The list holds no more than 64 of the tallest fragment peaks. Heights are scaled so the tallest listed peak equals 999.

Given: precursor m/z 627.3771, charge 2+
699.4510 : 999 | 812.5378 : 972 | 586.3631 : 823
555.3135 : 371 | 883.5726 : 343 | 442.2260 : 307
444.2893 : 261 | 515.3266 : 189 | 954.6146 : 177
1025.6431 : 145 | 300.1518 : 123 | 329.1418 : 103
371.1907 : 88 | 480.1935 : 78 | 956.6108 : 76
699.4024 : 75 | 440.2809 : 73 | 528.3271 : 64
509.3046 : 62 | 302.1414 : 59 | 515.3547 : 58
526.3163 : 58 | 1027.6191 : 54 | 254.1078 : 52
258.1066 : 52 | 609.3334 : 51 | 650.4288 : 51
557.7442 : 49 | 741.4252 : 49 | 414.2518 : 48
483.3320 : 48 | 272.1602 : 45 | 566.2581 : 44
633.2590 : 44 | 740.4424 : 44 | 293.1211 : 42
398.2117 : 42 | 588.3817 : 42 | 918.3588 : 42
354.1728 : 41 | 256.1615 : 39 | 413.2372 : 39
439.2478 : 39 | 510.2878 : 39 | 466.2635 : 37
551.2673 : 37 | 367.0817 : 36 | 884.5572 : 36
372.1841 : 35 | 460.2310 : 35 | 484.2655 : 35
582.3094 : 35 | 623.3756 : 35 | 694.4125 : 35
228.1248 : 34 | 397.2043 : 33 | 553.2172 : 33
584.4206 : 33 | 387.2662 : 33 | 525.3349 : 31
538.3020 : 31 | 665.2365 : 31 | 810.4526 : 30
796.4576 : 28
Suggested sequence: LDAAALIAAGVIR [0.99]
Mods: none; Precursor error: -8.5 ppm; Bond coverage: 9 of 12; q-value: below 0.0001; Taxon: Caulobacter vibrioides; Measured neutral mass: 1252.740 Da; Specificity: one end was not made by the enzyme; Residues the ladder does not order: L1-D2, V11-R13
Interpreted peaks: 387.2662 (y3), 444.2893 (y4), 515.3266 (y5), 586.3631 (y6), 699.4510 (y7), 812.5378 (y8), 883.5726 (y9), 954.6146 (y10), 1025.6431 (y11), 300.1518 (b3), 371.1907 (b4), 442.2260 (b5), 555.3135 (b6), 272.1602 (a3), 258.1066 (internal-DAA), 329.1418 (internal-DAAA)

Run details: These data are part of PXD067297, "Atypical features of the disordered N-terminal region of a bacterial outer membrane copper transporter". Organism(s): Caulobacter vibrioides NA1000. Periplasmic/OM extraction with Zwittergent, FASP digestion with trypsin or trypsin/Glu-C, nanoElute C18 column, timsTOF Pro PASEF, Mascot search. Conditions of this sample: strain: NA1000; medium: PYE. Protease used: trypsin. Run on timsTOF Pro.